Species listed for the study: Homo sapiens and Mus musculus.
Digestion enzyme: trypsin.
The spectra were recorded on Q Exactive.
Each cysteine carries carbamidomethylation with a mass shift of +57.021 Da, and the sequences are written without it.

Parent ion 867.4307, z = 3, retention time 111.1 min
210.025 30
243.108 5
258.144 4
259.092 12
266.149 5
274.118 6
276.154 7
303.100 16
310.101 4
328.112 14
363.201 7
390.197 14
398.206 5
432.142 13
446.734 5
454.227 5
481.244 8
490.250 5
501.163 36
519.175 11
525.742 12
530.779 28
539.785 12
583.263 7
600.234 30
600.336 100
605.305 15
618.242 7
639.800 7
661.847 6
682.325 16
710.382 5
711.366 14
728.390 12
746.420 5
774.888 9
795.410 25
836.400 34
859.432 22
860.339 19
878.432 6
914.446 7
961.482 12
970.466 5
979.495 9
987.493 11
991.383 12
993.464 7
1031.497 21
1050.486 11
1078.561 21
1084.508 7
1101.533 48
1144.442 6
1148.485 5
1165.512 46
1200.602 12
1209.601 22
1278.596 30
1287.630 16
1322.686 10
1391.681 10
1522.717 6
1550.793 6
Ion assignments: 878.432 -> y7, 993.464 -> y8 +D, 1050.486 -> y9 +G, 525.742 -> y9²⁺, 1165.512 -> y10 +N(+0.98), 583.263 -> y10²⁺, 1278.596 -> y11 +L, 639.800 -> y11²⁺, 1391.681 -> y12 +L, 1522.717 -> y13 +M, 682.325 -> b7, 795.410 -> b8 +L, 398.206 -> b8²⁺, 446.734 -> b9²⁺ +P, 979.495 -> b10 +S, 490.250 -> b10²⁺, 1078.561 -> b11 +V, 539.785 -> b11²⁺, 1209.601 -> b12 +M, 605.305 -> b12²⁺, 1322.686 -> b13 +L, 661.847 -> b13²⁺, 1550.793 -> b15 +LN(+0.98), 1148.485 -> y10-NH3, 961.482 -> b10-H2O, 481.244 -> b10-H2O²⁺, 530.779 -> b11-H2O²⁺
Hits:
  GRPNAADLPSVMLLN(+0.98)GDCSENLKK (90%)
Modified residues: deamidation on N15
Formula: C108H182N32O38S2
Bond coverage: 11 of 23
Protein match: Clustered mitochondria protein homolog (Cluh, A0A0R4J140)
Position in protein: 28-51
Species: Mus musculus
Stretches of unproven order: G1-D7, C18-K24